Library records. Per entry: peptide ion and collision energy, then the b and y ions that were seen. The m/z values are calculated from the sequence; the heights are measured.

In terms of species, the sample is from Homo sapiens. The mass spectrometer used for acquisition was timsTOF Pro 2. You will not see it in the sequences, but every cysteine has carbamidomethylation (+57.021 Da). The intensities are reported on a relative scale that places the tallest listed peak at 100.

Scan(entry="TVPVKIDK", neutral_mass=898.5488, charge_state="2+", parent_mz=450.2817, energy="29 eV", productMz=[262.140, 375.224, 503.319, 525.340, 602.387, 638.424, 699.440], abundance=[84, 11, 56, 10, 34, 9, 100], ann=["y2", "y3", "y4", "b5", "y5", "b6", "y6"])

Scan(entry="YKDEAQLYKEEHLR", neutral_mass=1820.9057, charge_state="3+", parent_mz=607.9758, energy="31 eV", productMz=[288.203, 292.166, 406.225, 407.193, 424.711, 425.262, 487.756, 536.235, 544.298, 554.305, 607.272, 608.328, 643.846, 683.347, 708.367, 735.331, 765.881, 811.442, 829.928, 848.415, 974.505, 1011.478, 1087.589, 1215.648, 1286.685], abundance=[26, 93, 23, 57, 77, 49, 88, 37, 38, 49, 14, 57, 85, 85, 48, 21, 85, 65, 27, 79, 100, 34, 38, 35, 28], ann=["y2", "b2", "y6^2+", "b3", "b7^2+", "y3", "y7^2+", "b4", "y8^2+", "y4", "b5", "y9^2+", "y10^2+", "y5", "y11^2+", "b6", "y12^2+", "y6", "y13^2+", "b7", "y7", "b8", "y8", "y9", "y10"])

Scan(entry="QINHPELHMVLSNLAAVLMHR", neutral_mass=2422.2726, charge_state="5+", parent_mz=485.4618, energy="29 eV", productMz=[443.218, 485.249, 493.252, 550.769, 556.302, 556.306, 600.303, 726.408], abundance=[100, 41, 18, 73, 100, 38, 21, 80], ann=["y3", "b8^2+", "b4", "b9^2+", "y4", "y10^2+", "b10^2+", "y6"])

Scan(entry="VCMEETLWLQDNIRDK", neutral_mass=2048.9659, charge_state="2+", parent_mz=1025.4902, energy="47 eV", productMz=[260.106, 391.147, 418.241, 520.189, 645.368, 649.232, 750.280, 760.395, 863.364, 888.453, 1001.537, 1049.443, 1162.527, 1187.617, 1300.701, 1401.749], abundance=[59, 100, 78, 36, 30, 14, 14, 18, 15, 30, 20, 16, 55, 28, 15, 14], ann=["b2", "b3", "y3", "b4", "y5", "b5", "b6", "y6", "b7", "y7", "y8", "b8", "b9", "y9", "y10", "y11"])

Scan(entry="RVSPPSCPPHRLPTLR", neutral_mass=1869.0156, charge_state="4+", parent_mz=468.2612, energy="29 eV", productMz=[343.209, 440.262, 446.777, 486.303, 495.304, 543.830, 599.388, 623.846, 624.346, 667.362, 715.888, 892.548, 989.600], abundance=[32, 37, 34, 32, 100, 37, 19, 52, 57, 30, 33, 28, 30], ann=["b3", "b4", "y7^2+", "y4", "y8^2+", "y9^2+", "y5", "y10^2+", "b6", "y11^2+", "y12^2+", "y7", "y8"])

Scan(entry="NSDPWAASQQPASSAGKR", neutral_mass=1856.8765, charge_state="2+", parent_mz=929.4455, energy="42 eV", productMz=[360.235, 414.162, 518.305, 600.241, 671.278, 742.315, 773.426, 901.485, 1029.544, 1085.465, 1116.576, 1182.517, 1187.613, 1258.650, 1444.729], abundance=[100, 33, 85, 41, 35, 97, 95, 21, 56, 33, 76, 18, 32, 15, 17], ann=["y3", "b4", "y5", "b5", "b6", "b7", "y8", "y9", "y10", "b10", "y11", "b11", "y12", "y13", "y14"])

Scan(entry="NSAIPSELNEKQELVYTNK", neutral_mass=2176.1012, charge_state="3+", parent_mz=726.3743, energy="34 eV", productMz=[273.119, 362.203, 386.203, 847.933, 896.460, 953.002], abundance=[86, 76, 52, 100, 80, 53], ann=["b3", "y3", "b4", "y14^2+", "y15^2+", "y16^2+"])

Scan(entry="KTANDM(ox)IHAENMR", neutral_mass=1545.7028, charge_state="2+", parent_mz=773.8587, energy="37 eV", productMz=[415.230, 420.202, 530.257, 549.245, 620.282, 677.292, 757.341, 790.376, 870.425, 1017.460, 1132.487, 1246.530, 1317.567], abundance=[100, 71, 61, 38, 79, 39, 13, 58, 12, 49, 51, 59, 34], ann=["b4", "y3", "b5", "y4", "y5", "b6", "y6", "b7", "y7", "y8", "y9", "y10", "y11"])

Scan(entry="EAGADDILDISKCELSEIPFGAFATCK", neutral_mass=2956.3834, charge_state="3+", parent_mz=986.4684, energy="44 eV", productMz=[329.146, 408.191, 444.173, 479.228, 499.742, 556.284, 559.199, 626.297, 664.321, 672.284, 697.334, 754.355, 759.343, 785.368, 785.385, 859.401, 900.395, 901.424, 980.464, 998.476, 1013.479, 1111.560, 1131.036, 1143.561, 1240.603, 1315.130, 1327.635, 1379.159, 1440.719, 1630.763], abundance=[60, 21, 22, 32, 100, 43, 32, 21, 27, 42, 22, 20, 25, 20, 29, 18, 8, 36, 75, 88, 19, 54, 50, 58, 22, 19, 45, 56, 9, 26], ann=["b4", "y3", "b5", "y4", "y9^2+", "y10^2+", "b6", "y5", "y12^2+", "b7", "y6", "y7", "b14^2+", "b8", "y14^2+", "b16^2+", "b9", "y8", "b18^2+", "y9", "b10", "y10", "b21^2+", "y20^2+", "y11", "y23^2+", "y12", "y25^2+", "y13", "b15"])